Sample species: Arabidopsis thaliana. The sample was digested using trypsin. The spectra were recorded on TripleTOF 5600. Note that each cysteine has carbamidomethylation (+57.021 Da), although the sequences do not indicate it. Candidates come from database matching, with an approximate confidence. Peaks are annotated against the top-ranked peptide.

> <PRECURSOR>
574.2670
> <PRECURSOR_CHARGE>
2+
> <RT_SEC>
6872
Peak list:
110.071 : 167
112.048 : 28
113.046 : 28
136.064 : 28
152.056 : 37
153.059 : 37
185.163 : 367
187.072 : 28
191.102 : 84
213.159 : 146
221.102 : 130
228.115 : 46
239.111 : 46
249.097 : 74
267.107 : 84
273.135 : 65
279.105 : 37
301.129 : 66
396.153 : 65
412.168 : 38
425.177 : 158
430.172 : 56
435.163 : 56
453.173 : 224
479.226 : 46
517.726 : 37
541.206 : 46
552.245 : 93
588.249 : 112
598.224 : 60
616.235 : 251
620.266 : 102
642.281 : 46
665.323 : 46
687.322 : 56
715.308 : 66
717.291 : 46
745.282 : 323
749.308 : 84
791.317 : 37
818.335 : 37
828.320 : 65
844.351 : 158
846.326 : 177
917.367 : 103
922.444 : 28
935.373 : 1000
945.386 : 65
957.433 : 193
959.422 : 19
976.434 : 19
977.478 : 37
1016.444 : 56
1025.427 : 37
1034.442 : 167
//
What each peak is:
y2: 191.10
y5: 620.27
y6: 749.31
y8: 935.37
y9: 1034.44
y9++: 517.73
b2: 213.16
b6: 665.32
b8: 957.43
y8-H2O: 917.37
a2: 185.16
GE internal: 187.07
EH-CO internal: 239.11
EH-H2O internal: 249.10
EH internal: 267.11
HY-CO internal: 273.14
HY internal: 301.13
EEH internal: 396.15
EHY internal: 430.17
GEEH internal: 453.17
immonium H: 110.07
Top hit: IVGEEHYETA, very strong
Mods: none; Monoisotopic mass: 1146.5193 Da; Error: +0.1 ppm; Bond coverage: 6 of 9; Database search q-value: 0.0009; Source protein: ATP synthase subunit beta, chloroplastic (atpB, P19366); Termini: one end was not made by the enzyme